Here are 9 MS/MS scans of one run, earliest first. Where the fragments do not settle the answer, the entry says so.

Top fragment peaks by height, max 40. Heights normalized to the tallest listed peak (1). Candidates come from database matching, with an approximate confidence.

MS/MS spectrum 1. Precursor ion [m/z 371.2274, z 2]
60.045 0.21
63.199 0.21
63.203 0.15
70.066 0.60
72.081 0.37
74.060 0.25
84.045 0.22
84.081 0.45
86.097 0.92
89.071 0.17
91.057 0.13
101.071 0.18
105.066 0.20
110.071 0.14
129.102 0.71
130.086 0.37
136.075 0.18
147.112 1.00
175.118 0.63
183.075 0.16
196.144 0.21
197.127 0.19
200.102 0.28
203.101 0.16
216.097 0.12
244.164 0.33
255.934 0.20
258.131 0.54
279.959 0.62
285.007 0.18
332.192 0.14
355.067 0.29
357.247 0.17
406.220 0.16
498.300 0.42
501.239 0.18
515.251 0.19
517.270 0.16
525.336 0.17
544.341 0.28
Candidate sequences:
1. EALALPK	very weak, 30%
Fragment matches: 147.112 = y1; 86.097 = L/I immonium; 129.102 = y1-H2O; 70.066 = P immonium; 84.081 = K-NH3 immonium; 498.300 = b5; 130.086 = y1-NH3; 244.164 = y2; 84.045 = E-H2O immonium; 357.247 = y3; 183.075 = b2-H2O

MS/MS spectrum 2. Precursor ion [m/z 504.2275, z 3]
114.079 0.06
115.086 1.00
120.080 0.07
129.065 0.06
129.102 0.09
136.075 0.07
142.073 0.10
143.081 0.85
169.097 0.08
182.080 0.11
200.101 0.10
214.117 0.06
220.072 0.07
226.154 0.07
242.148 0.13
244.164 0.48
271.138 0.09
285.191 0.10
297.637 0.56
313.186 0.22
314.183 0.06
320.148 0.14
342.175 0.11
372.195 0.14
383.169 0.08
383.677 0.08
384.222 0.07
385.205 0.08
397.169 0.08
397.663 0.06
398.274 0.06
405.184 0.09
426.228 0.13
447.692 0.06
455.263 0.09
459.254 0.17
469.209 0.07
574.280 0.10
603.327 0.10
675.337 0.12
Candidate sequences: not identified

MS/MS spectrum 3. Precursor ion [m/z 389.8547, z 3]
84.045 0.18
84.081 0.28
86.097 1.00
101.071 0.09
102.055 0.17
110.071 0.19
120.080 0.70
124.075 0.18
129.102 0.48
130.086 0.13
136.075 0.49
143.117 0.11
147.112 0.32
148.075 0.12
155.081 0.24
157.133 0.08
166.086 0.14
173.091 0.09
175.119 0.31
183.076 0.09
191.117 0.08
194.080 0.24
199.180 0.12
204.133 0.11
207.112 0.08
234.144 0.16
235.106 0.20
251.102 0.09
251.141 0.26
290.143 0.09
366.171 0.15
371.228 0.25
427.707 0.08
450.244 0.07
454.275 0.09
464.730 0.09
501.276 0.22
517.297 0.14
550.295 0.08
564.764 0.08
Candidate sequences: no confident match

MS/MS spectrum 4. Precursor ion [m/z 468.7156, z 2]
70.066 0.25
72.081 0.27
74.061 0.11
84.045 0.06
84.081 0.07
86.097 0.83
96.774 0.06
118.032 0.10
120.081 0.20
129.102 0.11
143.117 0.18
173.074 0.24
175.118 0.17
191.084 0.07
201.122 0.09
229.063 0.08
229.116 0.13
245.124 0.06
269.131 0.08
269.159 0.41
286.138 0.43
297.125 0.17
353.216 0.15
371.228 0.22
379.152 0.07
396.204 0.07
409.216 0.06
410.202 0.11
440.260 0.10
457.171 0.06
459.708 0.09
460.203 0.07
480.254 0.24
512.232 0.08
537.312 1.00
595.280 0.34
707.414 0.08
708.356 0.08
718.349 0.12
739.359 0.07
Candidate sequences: none found

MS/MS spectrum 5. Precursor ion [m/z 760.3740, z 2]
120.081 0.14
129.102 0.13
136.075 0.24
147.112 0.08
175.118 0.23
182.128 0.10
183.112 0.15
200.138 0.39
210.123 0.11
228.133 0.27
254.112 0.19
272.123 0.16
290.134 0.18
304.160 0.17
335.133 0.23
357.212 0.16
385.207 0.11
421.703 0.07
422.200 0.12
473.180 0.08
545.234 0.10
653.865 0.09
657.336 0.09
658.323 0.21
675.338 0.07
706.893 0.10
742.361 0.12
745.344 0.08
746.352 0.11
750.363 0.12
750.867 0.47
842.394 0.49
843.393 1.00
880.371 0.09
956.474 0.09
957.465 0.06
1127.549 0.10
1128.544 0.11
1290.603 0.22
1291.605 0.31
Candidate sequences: no confident match

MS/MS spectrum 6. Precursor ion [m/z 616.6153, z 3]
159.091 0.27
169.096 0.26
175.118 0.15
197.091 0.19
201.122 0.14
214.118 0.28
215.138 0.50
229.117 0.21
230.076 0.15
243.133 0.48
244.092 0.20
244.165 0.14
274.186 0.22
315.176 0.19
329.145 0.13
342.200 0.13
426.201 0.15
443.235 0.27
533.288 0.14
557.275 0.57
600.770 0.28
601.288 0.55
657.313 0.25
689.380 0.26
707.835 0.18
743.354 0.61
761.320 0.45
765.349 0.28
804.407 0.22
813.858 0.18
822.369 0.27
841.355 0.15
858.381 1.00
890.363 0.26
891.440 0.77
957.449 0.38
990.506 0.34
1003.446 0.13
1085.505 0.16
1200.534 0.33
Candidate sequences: unassigned

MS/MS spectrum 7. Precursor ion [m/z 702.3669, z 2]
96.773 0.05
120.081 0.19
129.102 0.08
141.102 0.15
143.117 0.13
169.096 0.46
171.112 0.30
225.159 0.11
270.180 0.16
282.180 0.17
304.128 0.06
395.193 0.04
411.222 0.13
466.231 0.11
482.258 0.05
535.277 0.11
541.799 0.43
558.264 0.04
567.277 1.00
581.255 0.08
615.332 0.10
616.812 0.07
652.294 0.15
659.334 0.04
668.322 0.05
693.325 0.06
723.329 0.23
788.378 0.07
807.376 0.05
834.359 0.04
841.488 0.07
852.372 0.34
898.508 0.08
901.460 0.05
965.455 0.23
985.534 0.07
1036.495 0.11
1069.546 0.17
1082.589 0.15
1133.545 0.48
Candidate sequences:
1. SSFPSGPVSQVVGR	strong, 90%
Share of listed intensity explained: 18%
Fragment matches: 541.799 = y11(2+); 120.081 = F immonium; 1082.589 = y11; 615.332 = y12(2+); 898.508 = y9; 985.534 = y10; 841.488 = y8; 304.128 = b3-H2O
Likely co-fragmented peptide: GLVPAIEAADAM[Oxidation]TK (2+, m/z 701.87): 171.112 = b2; 270.180 = b3; 395.193 = y3; 466.231 = y4; 581.255 = y5; 652.294 = y6; 723.329 = y7; 852.372 = y8; 965.455 = y9; 1036.495 = y10; 1133.545 = y11

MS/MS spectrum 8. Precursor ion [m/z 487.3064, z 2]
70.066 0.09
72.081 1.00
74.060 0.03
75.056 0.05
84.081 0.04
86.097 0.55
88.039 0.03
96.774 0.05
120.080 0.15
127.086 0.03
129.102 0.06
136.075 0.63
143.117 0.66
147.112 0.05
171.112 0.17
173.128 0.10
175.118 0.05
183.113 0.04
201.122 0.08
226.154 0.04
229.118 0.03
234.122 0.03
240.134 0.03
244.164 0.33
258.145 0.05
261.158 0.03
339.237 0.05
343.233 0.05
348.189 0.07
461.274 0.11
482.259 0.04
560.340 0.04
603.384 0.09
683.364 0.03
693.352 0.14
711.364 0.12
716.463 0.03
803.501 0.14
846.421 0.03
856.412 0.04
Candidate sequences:
1. KELKQLSK	very weak, 35%
Fragment matches: 86.097 = L/I immonium; 603.384 = y5; 129.102 = y1-H2O; 147.112 = y1; 258.145 = b2; 343.233 = a3; 84.081 = K-NH3 immonium; 240.134 = b2-H2O; 716.463 = y6

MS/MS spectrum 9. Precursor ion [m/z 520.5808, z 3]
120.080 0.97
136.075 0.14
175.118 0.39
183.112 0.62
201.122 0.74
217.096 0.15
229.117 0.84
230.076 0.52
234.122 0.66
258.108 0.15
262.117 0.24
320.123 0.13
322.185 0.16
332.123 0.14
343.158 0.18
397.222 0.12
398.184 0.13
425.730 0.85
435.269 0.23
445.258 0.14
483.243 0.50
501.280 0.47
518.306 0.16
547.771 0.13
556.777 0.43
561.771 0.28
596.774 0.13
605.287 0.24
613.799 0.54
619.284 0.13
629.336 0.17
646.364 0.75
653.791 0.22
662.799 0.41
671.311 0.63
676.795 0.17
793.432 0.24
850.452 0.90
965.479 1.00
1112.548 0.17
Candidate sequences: no confident match

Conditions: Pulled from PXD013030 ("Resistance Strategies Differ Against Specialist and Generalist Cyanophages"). The study examines how naturally resistant marine Synechococcus cyanobacteria resist infection by specialist and generalist cyanophages, and whether resistance acts outside the cell (blocking entry) or inside it (arrest during infection). Proteomics was run on cyanobacterial cultures infected with cyanophages, plus an uninfected culture. Sample details: organism: Synechococcus; treatment: cyanophage infection. Digestion enzyme: trypsin. Spectra from Q Exactive, fragmentation method HCD.